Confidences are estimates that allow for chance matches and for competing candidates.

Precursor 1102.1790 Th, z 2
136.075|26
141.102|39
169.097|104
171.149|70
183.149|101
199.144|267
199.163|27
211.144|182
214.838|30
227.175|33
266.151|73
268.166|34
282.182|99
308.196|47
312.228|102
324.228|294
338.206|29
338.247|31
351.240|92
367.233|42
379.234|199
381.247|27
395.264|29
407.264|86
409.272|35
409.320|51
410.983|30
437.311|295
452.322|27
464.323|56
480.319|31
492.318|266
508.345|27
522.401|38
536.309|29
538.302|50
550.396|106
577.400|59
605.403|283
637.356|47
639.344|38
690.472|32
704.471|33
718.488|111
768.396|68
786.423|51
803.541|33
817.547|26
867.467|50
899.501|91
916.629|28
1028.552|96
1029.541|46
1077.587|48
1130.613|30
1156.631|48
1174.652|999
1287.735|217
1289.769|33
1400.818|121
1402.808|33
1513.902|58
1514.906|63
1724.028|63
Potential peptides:
- VVLPAPILIIPPIVMTFLEK, 0.99
Modifications: none
Elemental formula: C109H183N21O24S
Backbone bonds with an ion: 12 of 19
Protein match: Sidoreflexin (DPMN_164684, A0A9D4IVV3)
Location: 238-257
Observed mass: 2202.343 Da
Order not fixed by the main ion series: P4-A5, P6-I7, P12-I13, F17-K20
Matched peaks:
- a_2, 171.149
- b_2, 199.144
- int PAP, 266.151
- int LPA, 282.182
- int IPP, 308.196
- b_3, 312.228
- int PIL, 324.228
- int LPAP, 379.234
- int VLPA, 381.247
- int APIL, 395.264
- int PPIV, 407.264
- int PILI, 437.311
- a_5, 452.322
- b_5, 480.319
- int PAPIL, 492.318
- y_4, 536.309
- int PPIVM, 538.302
- int PILII, 550.396
- int PAPILI, 605.403
- y_5, 637.356
- y_6, 768.396
- b_8, 803.541
- y_7, 867.467
- b_9, 916.629
- y_9, 1077.587
- y_10-H2O, 1156.631
- y_10, 1174.652
- y_11, 1287.735
- y_12, 1400.818
- y_13, 1513.902
- y_13 M+1, 1514.906
- y_15, 1724.028

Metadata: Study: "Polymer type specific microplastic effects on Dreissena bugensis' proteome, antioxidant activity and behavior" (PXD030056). Sample from Dreissena rostriformis bugensis. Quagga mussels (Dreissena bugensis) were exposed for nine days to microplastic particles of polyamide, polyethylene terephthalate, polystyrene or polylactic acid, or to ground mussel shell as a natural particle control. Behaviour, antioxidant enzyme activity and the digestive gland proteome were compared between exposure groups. Recorded for this sample: material: digestive gland. The proteins underwent trypsin digestion. The spectra were recorded on Q Exactive HF-X.